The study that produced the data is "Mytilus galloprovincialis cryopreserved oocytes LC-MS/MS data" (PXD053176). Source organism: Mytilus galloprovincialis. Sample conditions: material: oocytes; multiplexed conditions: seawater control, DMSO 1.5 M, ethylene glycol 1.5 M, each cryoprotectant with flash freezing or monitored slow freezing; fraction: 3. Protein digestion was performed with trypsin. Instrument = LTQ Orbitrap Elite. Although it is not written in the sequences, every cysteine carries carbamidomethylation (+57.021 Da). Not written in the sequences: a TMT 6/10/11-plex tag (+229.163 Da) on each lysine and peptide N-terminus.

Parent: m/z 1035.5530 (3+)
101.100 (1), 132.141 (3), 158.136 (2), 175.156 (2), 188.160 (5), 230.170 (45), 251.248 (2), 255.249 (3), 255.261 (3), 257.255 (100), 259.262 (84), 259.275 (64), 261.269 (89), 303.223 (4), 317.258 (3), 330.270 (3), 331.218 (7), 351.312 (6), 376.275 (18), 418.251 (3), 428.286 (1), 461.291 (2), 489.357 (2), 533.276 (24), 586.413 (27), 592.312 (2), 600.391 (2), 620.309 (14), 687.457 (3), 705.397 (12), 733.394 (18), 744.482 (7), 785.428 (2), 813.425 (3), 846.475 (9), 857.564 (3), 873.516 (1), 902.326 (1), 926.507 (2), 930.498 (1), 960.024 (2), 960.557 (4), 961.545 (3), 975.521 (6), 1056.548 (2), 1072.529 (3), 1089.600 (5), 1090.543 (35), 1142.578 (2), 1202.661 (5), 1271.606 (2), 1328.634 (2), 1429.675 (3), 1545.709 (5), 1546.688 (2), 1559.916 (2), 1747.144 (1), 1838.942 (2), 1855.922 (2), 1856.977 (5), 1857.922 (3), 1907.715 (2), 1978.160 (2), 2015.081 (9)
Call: TSDSLIEDPNEDKLESEGTPLK
Confidence: 0.99
Competing matches: nothing close
PTMs: only the fixed ones
Formula: C125[13C]12H225N28[15N]3O49
Error: -0.3 ppm
Share of listed intensity explained: 39%
Backbone bonds with an ion: 17 of 21
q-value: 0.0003
From protein: Solute carrier family 44 (Choline transporter-like protein), member 2/4/5 (MGAL_10B024859, A0A8B6D3Y5)
Organism: Mytilus galloprovincialis
Measured neutral mass: 3103.637 Da
Residues whose order the peaks leave open: P9-D12, K13-L14
Annotation:
101.100 1 ?
132.141 3 ?
158.136 2 ?
175.156 2 ?
188.160 5 ?
230.170 45 intact tag
251.248 2 ?
255.249 3 ?
255.261 3 ?
257.255 100 ?
259.262 84 ?
259.275 64 ?
261.269 89 ?
303.223 4 a1
317.258 3 ?
330.270 3 ?
331.218 7 b1
351.312 6 ?
376.275 18 y1
418.251 3 b2
428.286 1 ?
461.291 2 ?
489.357 2 y2
533.276 24 b3
586.413 27 y3
592.312 2 a4
600.391 2 internal KLE
620.309 14 b4
687.457 3 y4
705.397 12 a5
733.394 18 b5
744.482 7 y5
785.428 2 ?
813.425 3 internal PNEDK
846.475 9 b6
857.564 3 ?
873.516 1 y6
902.326 1 ?
926.507 2 internal PNEDKL
930.498 1 ?
960.024 2 ?
960.557 4 y7
961.545 3 ?
975.521 6 b7
1056.548 2 ?
1072.529 3 b8-H2O
1089.600 5 y8
1090.543 35 b8
1142.578 2 ?
1202.661 5 ?
1271.606 2 ?
1328.634 2 ?
1429.675 3 ?
1545.709 5 b12
1546.688 2 ?
1559.916 2 ?
1747.144 1 ?
1838.942 2 ?
1855.922 2 ?
1856.977 5 ?
1857.922 3 ?
1907.715 2 ?
1978.160 2 ?
2015.081 9 y14